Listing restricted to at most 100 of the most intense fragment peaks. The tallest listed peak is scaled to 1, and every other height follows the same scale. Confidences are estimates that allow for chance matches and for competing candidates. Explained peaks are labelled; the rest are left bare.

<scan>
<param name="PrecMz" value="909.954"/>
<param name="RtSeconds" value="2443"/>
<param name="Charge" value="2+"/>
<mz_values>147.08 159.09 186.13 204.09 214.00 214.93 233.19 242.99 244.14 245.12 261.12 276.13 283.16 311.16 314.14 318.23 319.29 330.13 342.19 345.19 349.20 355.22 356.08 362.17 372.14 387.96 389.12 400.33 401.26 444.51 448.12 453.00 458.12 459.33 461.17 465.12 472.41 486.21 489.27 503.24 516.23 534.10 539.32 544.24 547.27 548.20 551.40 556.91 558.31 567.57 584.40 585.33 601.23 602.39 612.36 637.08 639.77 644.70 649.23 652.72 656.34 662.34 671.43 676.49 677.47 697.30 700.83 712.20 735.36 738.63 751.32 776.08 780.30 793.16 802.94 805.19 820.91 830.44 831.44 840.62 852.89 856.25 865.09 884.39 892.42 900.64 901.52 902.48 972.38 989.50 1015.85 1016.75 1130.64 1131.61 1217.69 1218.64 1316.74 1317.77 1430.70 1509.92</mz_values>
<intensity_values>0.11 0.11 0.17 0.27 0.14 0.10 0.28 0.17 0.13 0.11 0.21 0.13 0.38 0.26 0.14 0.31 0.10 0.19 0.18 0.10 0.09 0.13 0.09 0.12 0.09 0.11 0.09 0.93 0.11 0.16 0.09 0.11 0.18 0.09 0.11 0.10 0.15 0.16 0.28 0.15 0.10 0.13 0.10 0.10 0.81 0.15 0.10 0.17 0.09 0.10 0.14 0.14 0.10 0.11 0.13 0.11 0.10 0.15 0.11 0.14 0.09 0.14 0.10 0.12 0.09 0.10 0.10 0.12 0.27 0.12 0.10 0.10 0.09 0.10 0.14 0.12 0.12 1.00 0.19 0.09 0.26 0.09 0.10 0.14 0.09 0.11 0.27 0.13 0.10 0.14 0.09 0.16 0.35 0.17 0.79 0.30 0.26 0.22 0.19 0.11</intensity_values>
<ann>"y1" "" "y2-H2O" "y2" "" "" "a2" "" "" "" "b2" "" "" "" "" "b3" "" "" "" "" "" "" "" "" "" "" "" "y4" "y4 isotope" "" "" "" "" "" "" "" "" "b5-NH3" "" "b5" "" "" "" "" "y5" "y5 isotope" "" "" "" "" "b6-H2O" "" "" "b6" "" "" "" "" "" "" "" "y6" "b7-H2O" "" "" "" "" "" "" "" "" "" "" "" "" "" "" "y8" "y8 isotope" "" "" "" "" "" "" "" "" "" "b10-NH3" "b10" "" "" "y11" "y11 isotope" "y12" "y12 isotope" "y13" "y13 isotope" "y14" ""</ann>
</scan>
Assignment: IFGANVSNDAPADFPVGK (0.99)
Mods: none; Formula: C82H123N21O26; Explained intensity: 45%; Bond coverage: 12 of 17; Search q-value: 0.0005; Species: Ruminiclostridium cellulolyticum; Specificity: one end was not made by the enzyme

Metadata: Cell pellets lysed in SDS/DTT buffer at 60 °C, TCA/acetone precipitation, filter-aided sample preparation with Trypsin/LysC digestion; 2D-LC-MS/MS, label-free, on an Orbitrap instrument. Sample details: organism: Ruminiclostridium cellulolyticum + Desulfovibrio vulgaris + Methanospirillum hungatei + Methanosaeta concilii; strain: H10 + Hildenborough + JF-1 + GP6; material: cells (quad-culture cell pellet); medium: modified VM medium with 10 g/L cellulose. Digest: trypsin. The peptide ions were fragmented by HCD; the mass spectrometer was LTQ Orbitrap Elite. MS2 resolution: low (0.5 m/z tolerance).